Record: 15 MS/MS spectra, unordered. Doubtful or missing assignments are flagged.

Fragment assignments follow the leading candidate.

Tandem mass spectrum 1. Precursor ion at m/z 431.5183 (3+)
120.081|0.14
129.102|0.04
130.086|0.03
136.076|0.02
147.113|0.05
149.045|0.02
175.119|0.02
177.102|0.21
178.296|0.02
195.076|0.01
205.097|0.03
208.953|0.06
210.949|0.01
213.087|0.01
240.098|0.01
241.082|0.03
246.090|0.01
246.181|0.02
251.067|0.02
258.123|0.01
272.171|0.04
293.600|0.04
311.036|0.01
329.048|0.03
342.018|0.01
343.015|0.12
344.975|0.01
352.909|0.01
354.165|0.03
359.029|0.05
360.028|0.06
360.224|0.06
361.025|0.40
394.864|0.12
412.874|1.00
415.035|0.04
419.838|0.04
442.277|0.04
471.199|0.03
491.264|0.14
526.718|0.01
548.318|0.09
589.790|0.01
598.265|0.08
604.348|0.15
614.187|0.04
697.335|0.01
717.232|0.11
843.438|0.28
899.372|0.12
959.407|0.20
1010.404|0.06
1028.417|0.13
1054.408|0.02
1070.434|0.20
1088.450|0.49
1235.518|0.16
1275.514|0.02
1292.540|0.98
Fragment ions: 175.119 -> y1, 548.318 -> y4, 1088.450 -> y9, 1235.518 -> y10, 205.097 -> b2, 614.187 -> b6, 1070.434 -> y9-H2O, 177.102 -> a2, 1292.540 -> precursor, 120.081 -> Imm-F, 136.076 -> Imm-Y
Suggested sequence: GFEGGQMPLYR with a calcium ion in place of two protons (+37.947 Da) (unlocalised)
Conf.: fairly high

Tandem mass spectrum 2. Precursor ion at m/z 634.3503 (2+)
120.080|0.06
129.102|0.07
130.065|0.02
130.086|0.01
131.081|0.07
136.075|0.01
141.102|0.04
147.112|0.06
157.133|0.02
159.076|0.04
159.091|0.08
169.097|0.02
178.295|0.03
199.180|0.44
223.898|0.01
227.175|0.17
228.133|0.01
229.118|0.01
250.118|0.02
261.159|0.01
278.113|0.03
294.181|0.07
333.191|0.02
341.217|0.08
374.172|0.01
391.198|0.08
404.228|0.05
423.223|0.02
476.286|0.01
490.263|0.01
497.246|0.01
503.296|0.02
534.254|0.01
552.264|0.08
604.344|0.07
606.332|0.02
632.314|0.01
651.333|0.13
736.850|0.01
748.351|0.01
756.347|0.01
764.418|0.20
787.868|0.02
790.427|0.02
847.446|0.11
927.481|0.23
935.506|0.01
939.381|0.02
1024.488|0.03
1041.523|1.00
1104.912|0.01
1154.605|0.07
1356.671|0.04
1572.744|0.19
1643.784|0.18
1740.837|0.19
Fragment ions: none
Suggested sequence: unknown

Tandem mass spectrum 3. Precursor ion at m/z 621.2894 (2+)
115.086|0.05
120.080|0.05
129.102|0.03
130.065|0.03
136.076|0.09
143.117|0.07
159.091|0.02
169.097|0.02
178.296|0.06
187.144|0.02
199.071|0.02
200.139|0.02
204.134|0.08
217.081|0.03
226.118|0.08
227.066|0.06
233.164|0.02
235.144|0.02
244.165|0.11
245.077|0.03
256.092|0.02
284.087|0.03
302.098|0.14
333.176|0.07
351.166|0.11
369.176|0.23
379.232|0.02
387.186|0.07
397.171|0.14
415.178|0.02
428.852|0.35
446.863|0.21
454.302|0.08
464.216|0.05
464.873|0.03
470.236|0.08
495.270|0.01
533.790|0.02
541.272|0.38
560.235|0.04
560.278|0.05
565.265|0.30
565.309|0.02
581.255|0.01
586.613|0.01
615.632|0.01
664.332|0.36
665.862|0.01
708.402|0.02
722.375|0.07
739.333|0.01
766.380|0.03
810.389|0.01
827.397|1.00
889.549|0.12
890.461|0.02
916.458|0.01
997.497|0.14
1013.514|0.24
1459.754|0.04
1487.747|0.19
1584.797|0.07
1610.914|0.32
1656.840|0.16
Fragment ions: none
Suggested sequence: no confident match

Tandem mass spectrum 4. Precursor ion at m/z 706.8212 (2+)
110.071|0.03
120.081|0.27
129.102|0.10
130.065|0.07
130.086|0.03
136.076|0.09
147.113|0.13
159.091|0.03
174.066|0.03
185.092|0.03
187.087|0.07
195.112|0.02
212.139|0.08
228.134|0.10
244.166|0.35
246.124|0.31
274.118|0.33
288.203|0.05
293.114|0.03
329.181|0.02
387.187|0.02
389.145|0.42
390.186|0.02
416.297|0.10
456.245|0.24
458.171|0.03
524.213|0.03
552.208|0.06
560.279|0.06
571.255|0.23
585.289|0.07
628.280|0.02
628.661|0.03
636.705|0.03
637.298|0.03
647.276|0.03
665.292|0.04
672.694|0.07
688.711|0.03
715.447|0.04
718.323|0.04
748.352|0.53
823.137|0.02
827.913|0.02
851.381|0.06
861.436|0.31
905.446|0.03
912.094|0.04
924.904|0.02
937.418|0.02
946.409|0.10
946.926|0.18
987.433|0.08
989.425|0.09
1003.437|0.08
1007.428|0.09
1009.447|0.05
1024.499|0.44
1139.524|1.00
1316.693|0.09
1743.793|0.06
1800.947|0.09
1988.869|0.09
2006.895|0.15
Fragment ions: 147.113 -> y1, 244.166 -> y2, 456.245 -> y4, 585.289 -> y5, 748.352 -> y6, 861.436 -> y7, 1024.499 -> y8, 1139.524 -> y9, 274.118 -> b2, 389.145 -> b3, 552.208 -> b4, 665.292 -> b5, 129.102 -> y1-H2O, 130.086 -> y1-NH3, 647.276 -> b5-H2O, 246.124 -> a2, 524.213 -> a4, 637.298 -> a5, 293.114 -> internal YE, 136.076 -> Imm-Y, 159.091 -> Imm-W
Suggested sequence: AW[Oxidation]DYLYEPDPK
Conf.: medium

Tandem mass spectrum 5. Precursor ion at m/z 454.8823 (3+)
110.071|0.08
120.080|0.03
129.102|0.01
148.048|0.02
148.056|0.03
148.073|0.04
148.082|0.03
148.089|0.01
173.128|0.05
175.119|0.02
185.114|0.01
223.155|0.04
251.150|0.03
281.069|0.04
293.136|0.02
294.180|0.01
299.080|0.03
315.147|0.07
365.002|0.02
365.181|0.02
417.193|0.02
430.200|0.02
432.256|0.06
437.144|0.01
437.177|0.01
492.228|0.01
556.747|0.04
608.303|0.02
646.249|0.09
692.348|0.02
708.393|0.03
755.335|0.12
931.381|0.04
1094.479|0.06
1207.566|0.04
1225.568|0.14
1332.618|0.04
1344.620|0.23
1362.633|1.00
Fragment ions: 175.119 -> y1, 432.256 -> y4, 755.335 -> y7, 492.228 -> y9²⁺, 556.747 -> y10²⁺, 1225.568 -> y11, 251.150 -> b2, 608.303 -> b5, 931.381 -> b8, 1094.479 -> y10-H2O, 1207.566 -> y11-H2O, 223.155 -> a2, 1362.633 -> precursor, 110.071 -> Imm-H
Suggested sequence: HIEIDLGDSGLR with a calcium ion in place of two protons (+37.947 Da) (unlocalised)
Conf.: fairly high

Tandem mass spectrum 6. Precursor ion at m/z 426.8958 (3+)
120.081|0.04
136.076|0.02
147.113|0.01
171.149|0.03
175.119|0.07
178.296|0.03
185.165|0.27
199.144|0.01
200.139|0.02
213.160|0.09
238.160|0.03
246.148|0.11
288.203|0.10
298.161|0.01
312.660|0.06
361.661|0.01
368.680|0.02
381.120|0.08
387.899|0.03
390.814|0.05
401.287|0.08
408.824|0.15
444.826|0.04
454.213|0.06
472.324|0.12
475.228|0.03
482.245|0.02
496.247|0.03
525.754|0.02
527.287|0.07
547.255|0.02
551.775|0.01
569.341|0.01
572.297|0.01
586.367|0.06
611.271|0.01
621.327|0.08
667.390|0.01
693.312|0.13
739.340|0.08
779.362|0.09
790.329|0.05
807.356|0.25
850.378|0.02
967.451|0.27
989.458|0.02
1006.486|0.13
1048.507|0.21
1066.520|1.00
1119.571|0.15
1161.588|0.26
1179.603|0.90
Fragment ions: 175.119 -> y1, 288.203 -> y2, 401.287 -> y3, 472.324 -> y4, 586.367 -> y5, 739.340 -> y6, 967.451 -> y8, 1066.520 -> y9, 1179.603 -> y10, 213.160 -> b2, 693.312 -> b6, 807.356 -> b7, 569.341 -> y5-NH3, 361.661 -> y6-NH3²⁺, 850.378 -> y7-H2O, 475.228 -> y8-H2O²⁺, 1048.507 -> y9-H2O, 1161.588 -> y10-H2O, 790.329 -> b7-NH3, 185.165 -> a2, 779.362 -> a7, 171.149 -> internal VV-CO, 199.144 -> internal VV
Suggested sequence: VLVVEDNALLR with a calcium ion in place of two protons (+37.947 Da) (unlocalised)
Conf.: fairly high

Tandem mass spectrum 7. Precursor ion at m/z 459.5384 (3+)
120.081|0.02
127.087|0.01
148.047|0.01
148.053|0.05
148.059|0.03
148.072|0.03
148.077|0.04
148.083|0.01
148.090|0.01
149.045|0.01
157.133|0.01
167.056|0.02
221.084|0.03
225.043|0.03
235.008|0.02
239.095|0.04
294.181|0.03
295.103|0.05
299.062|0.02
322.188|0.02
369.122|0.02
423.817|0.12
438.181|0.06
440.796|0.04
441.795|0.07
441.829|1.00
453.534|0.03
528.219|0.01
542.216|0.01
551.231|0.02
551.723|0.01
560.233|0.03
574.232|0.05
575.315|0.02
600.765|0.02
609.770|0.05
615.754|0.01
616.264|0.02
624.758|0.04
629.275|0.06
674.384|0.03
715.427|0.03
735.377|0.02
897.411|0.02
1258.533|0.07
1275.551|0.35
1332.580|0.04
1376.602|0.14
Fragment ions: 294.181 -> y2, 560.233 -> y9²⁺, 609.770 -> y10²⁺, 1275.551 -> y11, 551.231 -> y9-H2O²⁺, 551.723 -> y9-NH3²⁺, 600.765 -> y10-H2O²⁺, 1258.533 -> y11-NH3, 629.275 -> y11-H2O²⁺, 453.534 -> precursor-H2O³⁺, 1376.602 -> precursor, 120.081 -> Imm-F
Suggested sequence: TGVSNTLENEFK + a calcium ion in place of two protons (+37.947 Da) (site open)
Conf.: very low

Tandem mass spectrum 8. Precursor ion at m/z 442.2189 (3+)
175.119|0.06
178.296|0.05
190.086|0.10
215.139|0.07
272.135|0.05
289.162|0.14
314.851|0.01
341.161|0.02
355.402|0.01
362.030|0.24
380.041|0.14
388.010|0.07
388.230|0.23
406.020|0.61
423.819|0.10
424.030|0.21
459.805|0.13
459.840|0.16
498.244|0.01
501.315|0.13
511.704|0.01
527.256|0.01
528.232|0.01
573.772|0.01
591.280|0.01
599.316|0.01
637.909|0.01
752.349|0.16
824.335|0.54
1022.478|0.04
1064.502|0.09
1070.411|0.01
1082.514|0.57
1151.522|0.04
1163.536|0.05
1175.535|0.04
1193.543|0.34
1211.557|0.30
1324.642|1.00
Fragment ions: 175.119 -> y1, 289.162 -> y2, 388.230 -> y3, 501.315 -> y4, 498.244 -> y8²⁺, 1082.514 -> y9, 1211.557 -> y10, 824.335 -> b7, 272.135 -> y2-NH3, 599.316 -> y5-NH3, 1064.502 -> y9-H2O, 1193.543 -> y10-H2O, 215.139 -> a2, 1324.642 -> precursor
Suggested sequence: LESLVEDLVNR plus a calcium ion in place of two protons (+37.947 Da), site not determined
Conf.: fairly high

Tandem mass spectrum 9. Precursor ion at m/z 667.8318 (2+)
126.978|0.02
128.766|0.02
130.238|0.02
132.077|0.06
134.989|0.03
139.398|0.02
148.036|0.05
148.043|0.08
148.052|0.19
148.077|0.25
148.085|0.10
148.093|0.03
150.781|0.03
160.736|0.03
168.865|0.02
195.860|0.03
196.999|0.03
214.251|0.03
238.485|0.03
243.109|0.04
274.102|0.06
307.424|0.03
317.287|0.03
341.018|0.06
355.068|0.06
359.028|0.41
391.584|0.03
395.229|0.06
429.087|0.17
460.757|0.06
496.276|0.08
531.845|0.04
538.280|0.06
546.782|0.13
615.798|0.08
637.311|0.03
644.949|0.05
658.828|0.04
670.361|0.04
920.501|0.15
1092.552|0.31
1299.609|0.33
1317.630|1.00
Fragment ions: 670.361 -> y5, 920.501 -> y7, 460.757 -> y7²⁺, 1092.552 -> y9, 546.782 -> y9²⁺, 243.109 -> b2, 658.828 -> precursor-H2O²⁺
Suggested sequence: NQGDHLLH[Carbamidomethyl]STR
Conf.: very low

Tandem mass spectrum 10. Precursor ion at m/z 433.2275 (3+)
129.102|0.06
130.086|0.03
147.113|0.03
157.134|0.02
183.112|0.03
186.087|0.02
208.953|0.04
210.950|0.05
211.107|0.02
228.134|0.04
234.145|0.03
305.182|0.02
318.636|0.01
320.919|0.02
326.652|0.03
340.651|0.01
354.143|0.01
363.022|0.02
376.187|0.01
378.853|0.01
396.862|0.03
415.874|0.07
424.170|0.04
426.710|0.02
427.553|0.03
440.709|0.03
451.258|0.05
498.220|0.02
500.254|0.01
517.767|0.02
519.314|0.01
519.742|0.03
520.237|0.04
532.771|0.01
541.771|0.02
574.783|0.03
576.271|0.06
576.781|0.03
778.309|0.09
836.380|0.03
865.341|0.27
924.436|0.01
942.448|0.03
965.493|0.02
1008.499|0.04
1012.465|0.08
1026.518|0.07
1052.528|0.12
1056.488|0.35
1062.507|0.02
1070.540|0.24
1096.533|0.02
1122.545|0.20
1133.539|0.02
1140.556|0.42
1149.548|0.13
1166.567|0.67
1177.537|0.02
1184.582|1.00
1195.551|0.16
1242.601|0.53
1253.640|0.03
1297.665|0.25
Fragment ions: 147.113 -> y1, 234.145 -> y2, 305.182 -> y3, 519.314 -> y5, 500.254 -> y9²⁺, 1070.540 -> y10, 1184.582 -> y11, 228.134 -> b2, 129.102 -> y1-H2O, 130.086 -> y1-NH3, 1052.528 -> y10-H2O, 1166.567 -> y11-H2O, 211.107 -> b2-NH3, 427.553 -> precursor-NH3³⁺, 1297.665 -> precursor
Suggested sequence: INALETVTIASK plus a calcium ion in place of two protons (+37.947 Da), site not determined
Conf.: fairly high

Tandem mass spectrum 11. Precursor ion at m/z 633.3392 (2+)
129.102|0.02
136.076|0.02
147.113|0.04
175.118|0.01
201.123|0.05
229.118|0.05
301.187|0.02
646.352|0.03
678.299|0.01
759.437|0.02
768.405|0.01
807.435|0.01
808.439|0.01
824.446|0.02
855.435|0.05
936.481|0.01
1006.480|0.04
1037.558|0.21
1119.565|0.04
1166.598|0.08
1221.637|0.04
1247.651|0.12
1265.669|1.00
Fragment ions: 147.113 -> y1, 824.446 -> y7, 1037.558 -> y10, 1166.598 -> y11, 229.118 -> b2, 678.299 -> b7, 1006.480 -> b10, 1119.565 -> b11, 129.102 -> y1-H2O, 201.123 -> a2, 1265.669 -> precursor
Suggested sequence: VEGGVVDLNTLK plus a sodium ion in place of a proton (+21.982 Da), site not determined
Conf.: fairly high

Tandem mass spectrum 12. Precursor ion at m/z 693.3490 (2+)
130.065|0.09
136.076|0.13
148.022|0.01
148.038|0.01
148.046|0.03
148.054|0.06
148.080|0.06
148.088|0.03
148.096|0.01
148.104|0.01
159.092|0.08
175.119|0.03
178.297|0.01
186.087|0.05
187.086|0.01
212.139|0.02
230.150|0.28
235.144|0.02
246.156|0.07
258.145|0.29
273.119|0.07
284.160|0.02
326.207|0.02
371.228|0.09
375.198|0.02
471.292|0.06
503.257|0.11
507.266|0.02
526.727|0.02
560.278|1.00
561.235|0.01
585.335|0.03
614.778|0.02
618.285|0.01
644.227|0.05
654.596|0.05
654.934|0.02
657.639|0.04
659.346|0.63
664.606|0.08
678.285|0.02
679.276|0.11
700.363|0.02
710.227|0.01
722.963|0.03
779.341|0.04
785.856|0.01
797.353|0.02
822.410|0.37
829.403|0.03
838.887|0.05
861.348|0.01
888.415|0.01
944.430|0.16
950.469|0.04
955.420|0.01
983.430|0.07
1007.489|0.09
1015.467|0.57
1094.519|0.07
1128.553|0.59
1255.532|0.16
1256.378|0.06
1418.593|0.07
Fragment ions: 471.292 -> y4, 585.335 -> y5, 700.363 -> y6, 829.403 -> y7, 944.430 -> y8, 1015.467 -> y9, 1128.553 -> y10, 258.145 -> b2, 371.228 -> b3, 230.150 -> a2
Suggested sequence: [Carbamidomethyl]-SLIADEDNPNLK
Conf.: medium

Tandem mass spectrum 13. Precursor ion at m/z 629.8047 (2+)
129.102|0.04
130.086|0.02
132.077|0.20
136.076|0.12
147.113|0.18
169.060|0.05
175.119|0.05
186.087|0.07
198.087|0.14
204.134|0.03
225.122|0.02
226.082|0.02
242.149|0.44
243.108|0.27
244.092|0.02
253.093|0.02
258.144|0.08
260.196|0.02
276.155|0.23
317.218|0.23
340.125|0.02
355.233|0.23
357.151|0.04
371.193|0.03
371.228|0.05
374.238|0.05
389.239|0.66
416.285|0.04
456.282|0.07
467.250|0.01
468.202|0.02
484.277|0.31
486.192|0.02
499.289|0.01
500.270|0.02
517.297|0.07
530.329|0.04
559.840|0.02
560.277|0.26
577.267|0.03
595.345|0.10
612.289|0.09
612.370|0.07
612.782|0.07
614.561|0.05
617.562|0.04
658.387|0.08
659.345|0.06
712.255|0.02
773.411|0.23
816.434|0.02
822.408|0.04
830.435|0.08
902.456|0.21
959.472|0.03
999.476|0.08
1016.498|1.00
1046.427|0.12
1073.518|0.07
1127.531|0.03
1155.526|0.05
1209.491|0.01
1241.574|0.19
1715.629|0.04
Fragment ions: 147.113 -> y1, 260.196 -> y2, 317.218 -> y3, 416.285 -> y4, 530.329 -> y5, 658.387 -> y6, 773.411 -> y7, 902.456 -> y8, 1016.498 -> y9, 243.108 -> b2, 357.151 -> b3, 486.192 -> b4, 129.102 -> y1-H2O, 130.086 -> y1-NH3, 999.476 -> y9-NH3, 1127.531 -> y10-NH3, 226.082 -> b2-NH3, 340.125 -> b3-NH3, 712.255 -> b6-NH3
Suggested sequence: [Carbamidomethyl]-GQNEDQNVGIK
Conf.: medium

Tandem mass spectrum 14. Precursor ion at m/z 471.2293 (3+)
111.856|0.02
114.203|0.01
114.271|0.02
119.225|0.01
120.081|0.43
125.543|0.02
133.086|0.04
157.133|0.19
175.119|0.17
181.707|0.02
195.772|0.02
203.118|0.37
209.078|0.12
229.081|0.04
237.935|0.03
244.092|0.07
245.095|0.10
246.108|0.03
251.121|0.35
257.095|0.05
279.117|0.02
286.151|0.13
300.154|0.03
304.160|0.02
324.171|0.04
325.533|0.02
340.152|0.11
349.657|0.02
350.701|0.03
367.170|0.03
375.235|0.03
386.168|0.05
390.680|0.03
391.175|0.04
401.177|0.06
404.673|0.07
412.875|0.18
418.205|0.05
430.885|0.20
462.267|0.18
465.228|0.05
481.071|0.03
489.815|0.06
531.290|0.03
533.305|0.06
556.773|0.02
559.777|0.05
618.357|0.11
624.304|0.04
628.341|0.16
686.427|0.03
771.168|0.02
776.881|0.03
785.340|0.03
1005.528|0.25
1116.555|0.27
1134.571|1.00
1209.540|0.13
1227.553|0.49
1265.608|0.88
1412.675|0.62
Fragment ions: 175.119 -> y1, 375.235 -> y3, 462.267 -> y4, 533.305 -> y5, 386.168 -> y7²⁺, 556.773 -> y10²⁺, 1227.553 -> y11, 300.154 -> b3, 1209.540 -> y11-H2O, 157.133 -> a2, 465.228 -> precursor-H2O³⁺
Suggested sequence: AIDLIDEAASSIR, carrying a calcium ion in place of two protons (+37.947 Da) at an undetermined site
Conf.: fairly high

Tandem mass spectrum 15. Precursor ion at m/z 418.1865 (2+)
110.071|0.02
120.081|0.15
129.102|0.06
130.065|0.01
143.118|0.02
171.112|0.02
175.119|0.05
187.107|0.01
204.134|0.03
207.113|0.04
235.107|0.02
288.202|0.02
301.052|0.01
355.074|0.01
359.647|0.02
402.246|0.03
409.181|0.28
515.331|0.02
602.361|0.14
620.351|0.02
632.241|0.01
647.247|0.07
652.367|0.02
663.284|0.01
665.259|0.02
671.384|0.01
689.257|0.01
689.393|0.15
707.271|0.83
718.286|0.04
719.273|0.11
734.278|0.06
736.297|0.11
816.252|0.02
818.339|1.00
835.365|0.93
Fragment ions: 204.134 -> y2, 665.259 -> y5, 736.297 -> y6, 171.112 -> b2, 632.241 -> b5, 689.257 -> b6, 129.102 -> y1-H2O, 187.107 -> y2-NH3, 647.247 -> y5-H2O, 718.286 -> y6-H2O, 719.273 -> y6-NH3, 359.647 -> y6-H2O²⁺, 143.118 -> a2, 409.181 -> precursor-H2O²⁺, 835.365 -> precursor, 120.081 -> Imm-F
Suggested sequence: VAEFFGK + a calcium ion in place of two protons (+37.947 Da) (site open)
Conf.: medium

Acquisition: The peptides result from digestion with trypsin. MS instrument: Orbitrap Fusion Lumos. Charge deconvolution was applied to those fragments whose charge was readable.